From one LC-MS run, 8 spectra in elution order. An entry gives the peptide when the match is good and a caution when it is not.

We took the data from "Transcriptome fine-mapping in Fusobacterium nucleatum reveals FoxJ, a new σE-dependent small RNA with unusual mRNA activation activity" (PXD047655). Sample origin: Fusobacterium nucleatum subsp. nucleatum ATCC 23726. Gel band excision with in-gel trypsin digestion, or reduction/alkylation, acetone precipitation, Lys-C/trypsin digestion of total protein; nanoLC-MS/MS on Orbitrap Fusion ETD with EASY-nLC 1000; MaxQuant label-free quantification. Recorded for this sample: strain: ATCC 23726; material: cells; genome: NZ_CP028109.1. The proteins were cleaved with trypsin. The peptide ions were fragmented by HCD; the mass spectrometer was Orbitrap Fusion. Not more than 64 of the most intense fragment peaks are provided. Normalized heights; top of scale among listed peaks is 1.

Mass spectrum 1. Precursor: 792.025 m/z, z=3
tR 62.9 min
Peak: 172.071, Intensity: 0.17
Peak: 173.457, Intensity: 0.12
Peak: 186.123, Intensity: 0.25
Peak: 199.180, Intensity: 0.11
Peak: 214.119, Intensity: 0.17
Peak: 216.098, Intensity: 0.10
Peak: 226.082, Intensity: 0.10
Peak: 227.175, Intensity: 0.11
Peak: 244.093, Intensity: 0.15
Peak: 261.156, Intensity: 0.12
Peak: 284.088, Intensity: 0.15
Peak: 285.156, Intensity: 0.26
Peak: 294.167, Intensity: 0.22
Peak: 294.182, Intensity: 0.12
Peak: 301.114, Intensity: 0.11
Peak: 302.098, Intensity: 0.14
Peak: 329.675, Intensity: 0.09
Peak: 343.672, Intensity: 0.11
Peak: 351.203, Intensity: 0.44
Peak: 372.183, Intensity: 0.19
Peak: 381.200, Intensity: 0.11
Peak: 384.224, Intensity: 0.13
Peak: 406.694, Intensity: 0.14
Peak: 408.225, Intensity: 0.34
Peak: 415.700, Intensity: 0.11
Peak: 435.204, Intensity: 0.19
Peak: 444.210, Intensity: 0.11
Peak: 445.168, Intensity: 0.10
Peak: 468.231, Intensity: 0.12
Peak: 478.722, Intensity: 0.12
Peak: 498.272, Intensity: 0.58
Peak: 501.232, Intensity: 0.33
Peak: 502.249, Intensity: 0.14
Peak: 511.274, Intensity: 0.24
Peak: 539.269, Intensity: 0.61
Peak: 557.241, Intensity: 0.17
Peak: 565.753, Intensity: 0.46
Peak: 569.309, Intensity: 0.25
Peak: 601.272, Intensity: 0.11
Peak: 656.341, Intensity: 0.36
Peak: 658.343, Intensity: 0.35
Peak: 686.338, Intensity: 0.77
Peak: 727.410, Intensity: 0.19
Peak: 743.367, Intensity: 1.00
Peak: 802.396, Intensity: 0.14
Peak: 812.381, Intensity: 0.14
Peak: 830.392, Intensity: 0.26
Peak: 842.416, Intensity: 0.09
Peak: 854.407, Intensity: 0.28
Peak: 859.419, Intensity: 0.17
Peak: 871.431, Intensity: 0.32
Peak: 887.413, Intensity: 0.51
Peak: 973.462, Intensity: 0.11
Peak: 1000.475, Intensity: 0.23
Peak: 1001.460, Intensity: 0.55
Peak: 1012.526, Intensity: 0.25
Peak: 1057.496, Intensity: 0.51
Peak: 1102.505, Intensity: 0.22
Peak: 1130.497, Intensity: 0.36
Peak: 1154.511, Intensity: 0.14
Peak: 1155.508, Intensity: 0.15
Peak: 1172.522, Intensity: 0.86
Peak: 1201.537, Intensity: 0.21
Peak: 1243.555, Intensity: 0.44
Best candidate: RHSSAFGSGNEAN[+0.9840]GEQSSAFGFK isolated at M+1 - 0.90
Modifications: deamidation on N13 | Organism: Fusobacterium nucleatum
Assigned peaks: 172.071 [int(GN)], 216.098 [int(QS)], 226.082 [int(NE-H2O)], 244.093 [int(NE)], 284.088 [int(N[+0.9840]GE-H2O)], 285.156 [y5 2+], 294.167 [b2], 294.182 [y2], 301.114 [int(GNE)], 302.098 [int(N[+0.9840]GE)], 343.672 [b6 2+], 351.203 [y3], 372.183 [b7 2+], 381.200 [b3], 406.694 [b8-H2O 2+], 415.700 [b8 2+], 435.204 [b9-H2O 2+], 444.210 [b9 2+], 468.231 [b4], 498.272 [y4], 501.232 [b10 2+], 511.274 [a5], 539.269 [b5], 557.241 [b11-NH3 2+], 565.753 [b11 2+], 569.309 [y5], 601.272 [b12 2+], 656.341 [y6], 658.343 [a6], 686.338 [b6], 802.396 [a8], 812.381 [b8-H2O], 830.392 [b8], 854.407 [y8-NH3], 859.419 [a9], 871.431 [y8], 887.413 [b9], 973.462 [a10], 1000.475 [y9], 1001.460 [b10], 1057.496 [y10], 1102.505 [a11], 1130.497 [b11], 1154.511 [y11-H2O], 1155.508 [y11-H2O 13C], 1172.522 [y11], 1201.537 [b12], 1243.555 [y12]

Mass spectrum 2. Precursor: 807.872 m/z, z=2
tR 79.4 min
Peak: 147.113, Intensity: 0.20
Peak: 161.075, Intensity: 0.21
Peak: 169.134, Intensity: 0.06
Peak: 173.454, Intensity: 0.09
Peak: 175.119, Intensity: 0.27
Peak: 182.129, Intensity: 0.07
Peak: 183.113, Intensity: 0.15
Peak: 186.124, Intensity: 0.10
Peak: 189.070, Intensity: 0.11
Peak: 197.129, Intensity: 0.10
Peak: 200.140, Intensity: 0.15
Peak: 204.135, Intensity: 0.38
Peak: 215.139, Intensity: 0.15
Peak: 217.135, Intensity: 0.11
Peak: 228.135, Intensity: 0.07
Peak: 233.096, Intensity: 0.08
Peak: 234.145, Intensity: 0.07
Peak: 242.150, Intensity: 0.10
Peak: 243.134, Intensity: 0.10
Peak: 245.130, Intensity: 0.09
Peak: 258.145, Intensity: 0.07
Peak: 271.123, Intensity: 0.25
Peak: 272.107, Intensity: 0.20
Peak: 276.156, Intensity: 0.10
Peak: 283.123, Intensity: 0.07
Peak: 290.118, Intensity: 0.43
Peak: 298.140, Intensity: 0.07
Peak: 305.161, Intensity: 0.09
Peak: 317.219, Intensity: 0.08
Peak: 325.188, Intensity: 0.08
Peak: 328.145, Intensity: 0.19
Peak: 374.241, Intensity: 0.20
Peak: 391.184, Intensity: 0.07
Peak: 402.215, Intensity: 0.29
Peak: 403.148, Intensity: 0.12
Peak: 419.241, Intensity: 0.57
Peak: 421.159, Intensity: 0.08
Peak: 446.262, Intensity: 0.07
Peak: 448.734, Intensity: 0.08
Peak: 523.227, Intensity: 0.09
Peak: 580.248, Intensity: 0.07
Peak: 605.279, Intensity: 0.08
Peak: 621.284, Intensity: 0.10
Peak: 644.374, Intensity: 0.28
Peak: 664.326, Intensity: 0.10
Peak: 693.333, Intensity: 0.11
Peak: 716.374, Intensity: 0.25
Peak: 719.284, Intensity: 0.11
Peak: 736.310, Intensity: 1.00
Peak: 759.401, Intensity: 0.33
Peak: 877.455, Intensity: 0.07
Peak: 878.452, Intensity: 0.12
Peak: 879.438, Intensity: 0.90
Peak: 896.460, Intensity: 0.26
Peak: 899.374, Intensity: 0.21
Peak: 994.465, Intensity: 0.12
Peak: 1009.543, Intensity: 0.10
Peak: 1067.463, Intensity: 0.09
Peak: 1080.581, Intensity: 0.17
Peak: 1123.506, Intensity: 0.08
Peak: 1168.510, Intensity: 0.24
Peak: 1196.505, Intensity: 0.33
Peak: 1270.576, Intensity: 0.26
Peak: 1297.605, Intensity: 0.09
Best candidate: [+57.0215]-MRFEDYPAEPFR - 0.85
Modifications: carbamidomethylation on the N-terminus | Organism: Fusobacterium nucleatum
Assigned peaks: 161.075 [a1], 175.119 [y1], 189.070 [b1], 217.135 [int(PF-CO)], 245.130 [int(PF)], 298.140 [int(PAE)], 305.161 [y2-NH3], 328.145 [b2-NH3], 402.215 [y3-NH3], 419.241 [y3], 621.284 [b4], 716.374 [y6], 719.284 [b5-NH3], 736.310 [b5], 879.438 [y7], 899.374 [b6], 994.465 [y8], 1067.463 [b8], 1123.506 [y9], 1168.510 [a9], 1196.505 [b9], 1270.576 [y10]

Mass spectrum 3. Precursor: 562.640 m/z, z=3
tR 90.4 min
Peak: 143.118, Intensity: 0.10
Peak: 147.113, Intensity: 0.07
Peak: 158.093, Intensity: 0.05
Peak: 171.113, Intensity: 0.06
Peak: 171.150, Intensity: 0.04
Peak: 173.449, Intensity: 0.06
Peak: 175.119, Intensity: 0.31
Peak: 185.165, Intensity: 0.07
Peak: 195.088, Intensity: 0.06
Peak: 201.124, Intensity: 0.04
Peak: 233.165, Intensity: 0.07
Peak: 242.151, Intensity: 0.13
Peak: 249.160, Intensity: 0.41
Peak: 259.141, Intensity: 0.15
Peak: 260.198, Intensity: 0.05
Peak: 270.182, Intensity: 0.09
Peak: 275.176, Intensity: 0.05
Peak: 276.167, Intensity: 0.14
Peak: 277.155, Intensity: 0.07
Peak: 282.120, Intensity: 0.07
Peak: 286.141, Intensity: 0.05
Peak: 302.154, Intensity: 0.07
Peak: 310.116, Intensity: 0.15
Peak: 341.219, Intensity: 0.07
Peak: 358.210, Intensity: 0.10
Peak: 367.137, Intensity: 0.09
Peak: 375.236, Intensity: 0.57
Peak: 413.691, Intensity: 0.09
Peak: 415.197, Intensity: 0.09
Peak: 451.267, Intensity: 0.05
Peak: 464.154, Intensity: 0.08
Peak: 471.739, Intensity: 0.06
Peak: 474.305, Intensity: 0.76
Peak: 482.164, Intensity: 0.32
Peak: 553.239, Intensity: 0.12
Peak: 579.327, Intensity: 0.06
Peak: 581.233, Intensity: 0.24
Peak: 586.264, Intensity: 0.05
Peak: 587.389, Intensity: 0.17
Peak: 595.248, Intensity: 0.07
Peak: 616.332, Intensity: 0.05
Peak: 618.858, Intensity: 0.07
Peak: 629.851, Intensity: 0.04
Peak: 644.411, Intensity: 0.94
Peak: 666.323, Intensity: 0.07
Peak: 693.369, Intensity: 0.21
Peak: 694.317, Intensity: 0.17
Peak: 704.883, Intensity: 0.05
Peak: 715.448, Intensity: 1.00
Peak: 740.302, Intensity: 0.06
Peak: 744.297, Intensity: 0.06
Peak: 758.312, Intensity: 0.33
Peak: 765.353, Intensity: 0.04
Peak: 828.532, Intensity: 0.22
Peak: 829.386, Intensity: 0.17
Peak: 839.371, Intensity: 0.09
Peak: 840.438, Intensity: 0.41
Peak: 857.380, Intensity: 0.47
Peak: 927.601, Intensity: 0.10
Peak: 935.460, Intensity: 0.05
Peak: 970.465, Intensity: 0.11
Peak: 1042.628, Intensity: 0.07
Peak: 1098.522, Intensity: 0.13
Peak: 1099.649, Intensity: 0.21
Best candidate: YLN[+0.9840]GHGDVIAGLVVTR isolated at M+1 - 0.90
Modifications: deamidation on N3 | Organism: Fusobacterium nucleatum
Assigned peaks: 143.118 [int(GL-CO)], 158.093 [y1-NH3], 171.113 [int(GL)], 175.119 [y1], 195.088 [int(GH)], 201.124 [int(VT)], 242.151 [int(IAG)], 249.160 [a2], 270.182 [int(GLV)], 276.167 [y2], 277.155 [b2], 286.141 [int(LN[+0.9840]G)], 310.116 [int(N[+0.9840]GH)], 341.219 [int(VIAG)], 358.210 [y3-NH3], 367.137 [int(N[+0.9840]GHG)], 375.236 [y3], 474.305 [y4], 586.264 [b5], 587.389 [y5], 618.858 [y12 2+], 644.411 [y6], 704.883 [y14 2+], 715.448 [y7], 740.302 [b7-H2O], 758.312 [b7], 828.532 [y8], 829.386 [a8], 839.371 [b8-H2O], 857.380 [b8], 927.601 [y9], 970.465 [b9], 1042.628 [y10], 1098.522 [b11], 1099.649 [y11]

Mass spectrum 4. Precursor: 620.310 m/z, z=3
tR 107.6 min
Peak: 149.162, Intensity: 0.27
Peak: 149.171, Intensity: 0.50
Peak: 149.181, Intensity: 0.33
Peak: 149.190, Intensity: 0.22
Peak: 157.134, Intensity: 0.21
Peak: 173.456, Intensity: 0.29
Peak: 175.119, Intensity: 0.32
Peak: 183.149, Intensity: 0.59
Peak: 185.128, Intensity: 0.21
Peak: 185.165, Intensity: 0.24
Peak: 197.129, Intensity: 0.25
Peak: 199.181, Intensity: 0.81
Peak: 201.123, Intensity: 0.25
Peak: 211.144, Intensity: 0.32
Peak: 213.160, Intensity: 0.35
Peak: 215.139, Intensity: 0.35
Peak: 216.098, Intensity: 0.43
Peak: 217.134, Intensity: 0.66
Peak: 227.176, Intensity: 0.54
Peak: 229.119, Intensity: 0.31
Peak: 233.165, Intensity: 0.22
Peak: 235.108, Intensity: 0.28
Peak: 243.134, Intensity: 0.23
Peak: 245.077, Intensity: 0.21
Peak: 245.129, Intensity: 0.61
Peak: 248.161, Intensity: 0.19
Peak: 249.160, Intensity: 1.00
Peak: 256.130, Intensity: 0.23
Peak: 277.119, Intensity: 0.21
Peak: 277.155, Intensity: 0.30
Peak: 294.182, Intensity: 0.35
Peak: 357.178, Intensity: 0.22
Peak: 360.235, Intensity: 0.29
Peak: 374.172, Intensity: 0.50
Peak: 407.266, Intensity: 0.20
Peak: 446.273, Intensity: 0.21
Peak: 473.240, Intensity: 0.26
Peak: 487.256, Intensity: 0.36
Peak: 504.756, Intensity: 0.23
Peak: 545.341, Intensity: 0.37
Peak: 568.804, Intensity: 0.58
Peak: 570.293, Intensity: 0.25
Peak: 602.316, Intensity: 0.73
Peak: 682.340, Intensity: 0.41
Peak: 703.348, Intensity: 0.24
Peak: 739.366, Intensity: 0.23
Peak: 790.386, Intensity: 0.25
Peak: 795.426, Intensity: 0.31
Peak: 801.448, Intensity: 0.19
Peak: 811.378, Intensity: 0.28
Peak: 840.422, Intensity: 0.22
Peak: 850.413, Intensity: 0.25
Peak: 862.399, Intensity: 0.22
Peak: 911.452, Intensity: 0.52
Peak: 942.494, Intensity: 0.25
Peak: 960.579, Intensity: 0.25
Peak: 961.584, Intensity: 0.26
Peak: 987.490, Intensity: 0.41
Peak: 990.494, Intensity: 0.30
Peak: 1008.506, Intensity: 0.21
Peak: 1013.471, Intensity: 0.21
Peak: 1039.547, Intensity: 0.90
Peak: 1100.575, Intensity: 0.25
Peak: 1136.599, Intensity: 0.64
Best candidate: MSQLDFPPFLDEYKK isolated at M+1 - 0.90
Modifications: none | Organism: Fusobacterium nucleatum
Assigned peaks: 568.804 [y9 2+], 682.340 [y5], 795.426 [y6], 942.494 [y7], 1039.547 [y8], 1136.599 [y9]

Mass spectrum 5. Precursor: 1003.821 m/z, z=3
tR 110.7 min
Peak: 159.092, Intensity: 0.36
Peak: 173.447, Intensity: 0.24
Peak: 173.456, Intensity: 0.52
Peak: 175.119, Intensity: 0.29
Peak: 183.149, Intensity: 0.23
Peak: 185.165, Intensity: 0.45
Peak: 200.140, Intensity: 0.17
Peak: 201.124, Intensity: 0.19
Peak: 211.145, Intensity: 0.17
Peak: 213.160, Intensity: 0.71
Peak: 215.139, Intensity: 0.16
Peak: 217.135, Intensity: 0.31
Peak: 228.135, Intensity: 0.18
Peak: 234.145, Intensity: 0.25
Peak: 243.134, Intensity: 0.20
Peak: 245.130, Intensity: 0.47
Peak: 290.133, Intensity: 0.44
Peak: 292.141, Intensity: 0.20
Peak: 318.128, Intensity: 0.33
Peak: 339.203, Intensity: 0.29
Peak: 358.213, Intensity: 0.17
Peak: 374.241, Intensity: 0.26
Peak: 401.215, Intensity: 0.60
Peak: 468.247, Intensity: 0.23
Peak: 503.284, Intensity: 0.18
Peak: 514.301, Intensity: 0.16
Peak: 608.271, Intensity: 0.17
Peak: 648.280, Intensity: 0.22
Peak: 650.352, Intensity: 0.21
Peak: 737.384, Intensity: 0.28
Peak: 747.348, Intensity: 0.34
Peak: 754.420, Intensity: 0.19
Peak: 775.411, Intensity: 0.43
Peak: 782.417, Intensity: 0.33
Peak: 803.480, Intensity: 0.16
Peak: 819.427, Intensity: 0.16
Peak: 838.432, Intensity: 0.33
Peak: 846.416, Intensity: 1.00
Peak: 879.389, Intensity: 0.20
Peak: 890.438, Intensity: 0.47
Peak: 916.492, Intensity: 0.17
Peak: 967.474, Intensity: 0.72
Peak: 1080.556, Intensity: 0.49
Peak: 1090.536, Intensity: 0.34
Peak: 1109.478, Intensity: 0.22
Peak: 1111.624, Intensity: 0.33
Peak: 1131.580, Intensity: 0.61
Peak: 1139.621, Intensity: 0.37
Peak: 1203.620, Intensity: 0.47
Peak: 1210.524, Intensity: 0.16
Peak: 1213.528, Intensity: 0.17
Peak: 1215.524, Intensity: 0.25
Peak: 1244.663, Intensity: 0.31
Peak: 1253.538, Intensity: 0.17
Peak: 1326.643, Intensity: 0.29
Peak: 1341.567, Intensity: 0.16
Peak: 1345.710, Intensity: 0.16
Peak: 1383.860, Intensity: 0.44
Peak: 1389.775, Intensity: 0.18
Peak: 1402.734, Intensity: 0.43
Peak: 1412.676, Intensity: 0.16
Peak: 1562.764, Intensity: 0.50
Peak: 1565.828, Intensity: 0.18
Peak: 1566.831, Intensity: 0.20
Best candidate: VLVTPH[+57.0215]VGSYTDEAASNMIETSFENLK - 0.35
Assigned peaks: 185.165 [a2], 213.160 [b2], 318.128 [int(ETS)], 374.241 [y3], 503.284 [y4], 650.352 [y5], 737.384 [y6], 803.480 [b7], 838.432 [y7], 967.474 [y8], 1080.556 [y9], 1412.676 [y12]

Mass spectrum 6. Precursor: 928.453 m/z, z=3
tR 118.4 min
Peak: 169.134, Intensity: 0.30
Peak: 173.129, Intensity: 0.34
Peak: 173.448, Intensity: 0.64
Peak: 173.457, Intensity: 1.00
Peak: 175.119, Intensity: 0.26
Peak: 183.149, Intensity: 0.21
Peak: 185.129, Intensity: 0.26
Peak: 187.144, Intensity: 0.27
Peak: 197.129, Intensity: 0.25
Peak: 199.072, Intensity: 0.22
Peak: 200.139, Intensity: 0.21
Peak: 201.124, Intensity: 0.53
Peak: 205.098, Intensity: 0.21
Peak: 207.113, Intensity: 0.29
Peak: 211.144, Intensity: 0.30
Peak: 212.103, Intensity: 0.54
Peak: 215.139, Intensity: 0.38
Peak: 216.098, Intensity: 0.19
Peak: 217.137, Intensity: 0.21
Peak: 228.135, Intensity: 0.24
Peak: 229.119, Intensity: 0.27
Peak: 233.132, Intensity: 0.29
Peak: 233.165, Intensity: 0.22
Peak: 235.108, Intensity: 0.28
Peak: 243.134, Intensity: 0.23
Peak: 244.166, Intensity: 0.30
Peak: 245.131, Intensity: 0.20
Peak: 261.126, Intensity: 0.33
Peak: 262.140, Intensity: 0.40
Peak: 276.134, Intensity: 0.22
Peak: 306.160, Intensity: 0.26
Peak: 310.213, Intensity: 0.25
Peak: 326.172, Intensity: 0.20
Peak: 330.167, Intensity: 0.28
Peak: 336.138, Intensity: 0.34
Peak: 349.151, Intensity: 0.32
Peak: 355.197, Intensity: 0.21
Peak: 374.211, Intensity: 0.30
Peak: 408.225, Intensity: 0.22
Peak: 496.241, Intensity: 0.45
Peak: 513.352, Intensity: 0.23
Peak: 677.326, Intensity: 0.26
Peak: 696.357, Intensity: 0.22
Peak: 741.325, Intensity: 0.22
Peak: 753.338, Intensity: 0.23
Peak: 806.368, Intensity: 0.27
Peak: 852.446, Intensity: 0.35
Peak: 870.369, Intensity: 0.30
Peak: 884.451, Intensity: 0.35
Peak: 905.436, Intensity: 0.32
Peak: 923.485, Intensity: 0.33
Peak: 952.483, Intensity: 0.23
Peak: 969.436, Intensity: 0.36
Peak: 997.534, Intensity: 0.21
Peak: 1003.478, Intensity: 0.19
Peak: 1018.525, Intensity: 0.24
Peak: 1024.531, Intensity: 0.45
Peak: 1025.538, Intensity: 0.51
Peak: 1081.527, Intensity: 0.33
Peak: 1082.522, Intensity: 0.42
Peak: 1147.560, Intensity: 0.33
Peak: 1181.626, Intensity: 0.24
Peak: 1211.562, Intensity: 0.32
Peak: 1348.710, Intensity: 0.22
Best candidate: GFMIGTTSNFVDYPNITAGVTVAYDK isolated at M+2 - 0.65; else GFMIGTTSN[+0.9840]FVDYPNITAGVTVAYDK isolated at M+1 - 0.20
Either deamidation, or the instrument picked a heavier isotope.
Organism: Fusobacterium nucleatum
Assigned peaks, assuming the first: 205.098 [b2], 262.140 [y2], 336.138 [b3], 496.241 [y4], 696.357 [y6], 852.446 [y8], 923.485 [y9], 1024.531 [y10], 1025.538 [y10 13C], 1348.710 [y13]

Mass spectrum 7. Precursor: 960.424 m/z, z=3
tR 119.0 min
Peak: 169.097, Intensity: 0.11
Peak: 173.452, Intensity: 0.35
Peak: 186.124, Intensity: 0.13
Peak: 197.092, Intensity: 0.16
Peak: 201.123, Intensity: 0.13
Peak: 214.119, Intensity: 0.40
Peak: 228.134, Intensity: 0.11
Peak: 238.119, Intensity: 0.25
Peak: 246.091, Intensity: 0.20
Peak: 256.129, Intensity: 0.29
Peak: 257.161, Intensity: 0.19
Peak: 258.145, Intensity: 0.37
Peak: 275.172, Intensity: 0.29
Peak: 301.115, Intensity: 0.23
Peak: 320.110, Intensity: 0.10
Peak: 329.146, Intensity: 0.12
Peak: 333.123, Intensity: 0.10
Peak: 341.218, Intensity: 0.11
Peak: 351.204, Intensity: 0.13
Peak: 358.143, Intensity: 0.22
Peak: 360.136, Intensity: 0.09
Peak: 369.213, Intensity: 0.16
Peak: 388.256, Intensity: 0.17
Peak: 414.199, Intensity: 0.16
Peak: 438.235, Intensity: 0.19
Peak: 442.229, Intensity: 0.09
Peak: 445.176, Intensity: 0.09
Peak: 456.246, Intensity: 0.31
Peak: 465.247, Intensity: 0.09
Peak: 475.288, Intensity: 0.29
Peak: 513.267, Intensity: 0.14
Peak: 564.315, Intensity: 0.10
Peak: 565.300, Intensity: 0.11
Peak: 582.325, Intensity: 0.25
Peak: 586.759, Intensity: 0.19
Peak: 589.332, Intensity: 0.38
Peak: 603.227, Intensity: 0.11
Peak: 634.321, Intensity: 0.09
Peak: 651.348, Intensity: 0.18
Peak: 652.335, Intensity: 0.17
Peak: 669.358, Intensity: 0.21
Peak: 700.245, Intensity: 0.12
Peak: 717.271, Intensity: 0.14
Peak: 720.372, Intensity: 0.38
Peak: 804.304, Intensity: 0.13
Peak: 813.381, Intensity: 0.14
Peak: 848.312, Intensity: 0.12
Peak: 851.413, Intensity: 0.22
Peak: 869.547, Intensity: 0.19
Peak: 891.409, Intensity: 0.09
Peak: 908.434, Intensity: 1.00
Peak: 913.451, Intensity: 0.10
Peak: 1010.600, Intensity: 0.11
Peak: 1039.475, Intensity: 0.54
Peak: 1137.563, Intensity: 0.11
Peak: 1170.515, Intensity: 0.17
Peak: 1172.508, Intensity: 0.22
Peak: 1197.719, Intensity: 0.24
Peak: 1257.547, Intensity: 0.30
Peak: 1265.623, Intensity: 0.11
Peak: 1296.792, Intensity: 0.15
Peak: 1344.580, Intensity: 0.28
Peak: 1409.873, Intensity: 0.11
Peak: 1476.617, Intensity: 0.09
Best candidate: VNPGTLSPM[+15.9949]EMNNMSSMMGMMNSIQK isolated at M+3 - 0.50; else VNPGTLSPMEMNNM[+15.9949]SSMMGMMNSIQK isolated at M+3 - 0.20; else VNPGTLSPMEM[+15.9949]NNMSSMMGMMNSIQK isolated at M+3 - 0.15
These differ only in where the modification sits.
Organism: Fusobacterium nucleatum
Assigned peaks, assuming the first: 186.124 [a2], 197.092 [b2-NH3], 201.123 [int(LS)], 214.119 [b2], 238.119 [int(PGT-H2O)], 246.091 [int(MN)], 256.129 [int(PGT)], 257.161 [y2-H2O], 258.145 [y2-NH3], 275.172 [y2], 320.110 [int(MMG)], 333.123 [int(NMS)], 360.136 [int(MNN)], 369.213 [int(PGTL)], 388.256 [y3], 456.246 [int(PGTLS)], 475.288 [y4], 564.315 [b6-H2O], 565.300 [b6-NH3], 582.325 [b6], 589.332 [y5], 651.348 [b7-H2O], 652.335 [b7-NH3], 669.358 [b7], 720.372 [y6], 851.413 [y7], 891.409 [y8-NH3], 908.434 [y8], 913.451 [b9], 1039.475 [y9], 1170.515 [y10], 1257.547 [y11], 1344.580 [y12]

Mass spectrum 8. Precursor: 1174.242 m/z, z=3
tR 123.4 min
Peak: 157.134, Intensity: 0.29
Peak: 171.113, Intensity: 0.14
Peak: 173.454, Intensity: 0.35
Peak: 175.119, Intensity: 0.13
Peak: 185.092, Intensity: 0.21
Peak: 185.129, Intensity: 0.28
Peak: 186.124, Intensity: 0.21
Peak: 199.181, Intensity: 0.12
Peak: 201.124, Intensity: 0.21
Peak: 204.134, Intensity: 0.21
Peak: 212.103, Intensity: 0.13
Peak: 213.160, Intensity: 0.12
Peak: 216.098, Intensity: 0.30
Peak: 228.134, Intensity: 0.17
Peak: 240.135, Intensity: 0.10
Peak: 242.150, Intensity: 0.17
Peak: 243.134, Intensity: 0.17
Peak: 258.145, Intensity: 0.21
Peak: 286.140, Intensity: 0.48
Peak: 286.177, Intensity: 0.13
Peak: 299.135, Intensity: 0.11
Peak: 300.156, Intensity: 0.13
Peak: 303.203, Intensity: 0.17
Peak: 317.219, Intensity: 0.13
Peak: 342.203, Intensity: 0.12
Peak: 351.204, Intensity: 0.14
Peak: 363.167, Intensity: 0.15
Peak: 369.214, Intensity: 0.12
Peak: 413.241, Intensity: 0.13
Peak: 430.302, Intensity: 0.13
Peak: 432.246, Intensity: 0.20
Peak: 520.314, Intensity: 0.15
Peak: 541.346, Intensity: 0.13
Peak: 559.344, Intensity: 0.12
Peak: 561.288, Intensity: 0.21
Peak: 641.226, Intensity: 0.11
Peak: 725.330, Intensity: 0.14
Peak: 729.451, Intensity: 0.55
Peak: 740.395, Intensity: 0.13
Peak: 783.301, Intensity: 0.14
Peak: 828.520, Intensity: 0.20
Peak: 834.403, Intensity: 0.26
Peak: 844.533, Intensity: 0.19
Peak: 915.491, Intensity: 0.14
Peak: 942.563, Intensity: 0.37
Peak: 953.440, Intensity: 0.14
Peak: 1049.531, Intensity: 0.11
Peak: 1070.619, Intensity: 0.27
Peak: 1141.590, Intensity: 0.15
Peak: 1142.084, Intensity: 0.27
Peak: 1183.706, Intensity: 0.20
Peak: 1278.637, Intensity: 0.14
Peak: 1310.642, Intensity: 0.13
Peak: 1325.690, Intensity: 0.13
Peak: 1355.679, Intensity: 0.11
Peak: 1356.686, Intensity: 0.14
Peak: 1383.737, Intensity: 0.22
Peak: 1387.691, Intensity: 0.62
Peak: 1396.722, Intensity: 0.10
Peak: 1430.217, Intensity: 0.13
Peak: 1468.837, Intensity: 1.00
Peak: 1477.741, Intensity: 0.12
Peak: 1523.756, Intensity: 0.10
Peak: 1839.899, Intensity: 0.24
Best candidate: AITTN[+0.9840]PFGVNLM[+15.9949]LLRPDVEDQMNVC[+57.0215]IEEGVK isolated at M+1 - 0.35; else AITTNPFGVNLMLLRPDVEDQM[+15.9949]NVC[+57.0215]IEEGVK isolated at M+2 - 0.10; else AITTNPFGVNLM[+15.9949]LLRPDVEDQMNVC[+57.0215]IEEGVK isolated at M+2 - 0.05
Assigned peaks, assuming the first: 157.134 [a2], 185.129 [b2], 286.177 [b3], 303.203 [y3], 369.214 [b4-H2O], 432.246 [y4], 561.288 [y5], 834.403 [y7], 1355.679 [y24-CH4SO 2+], 1387.691 [y24 2+]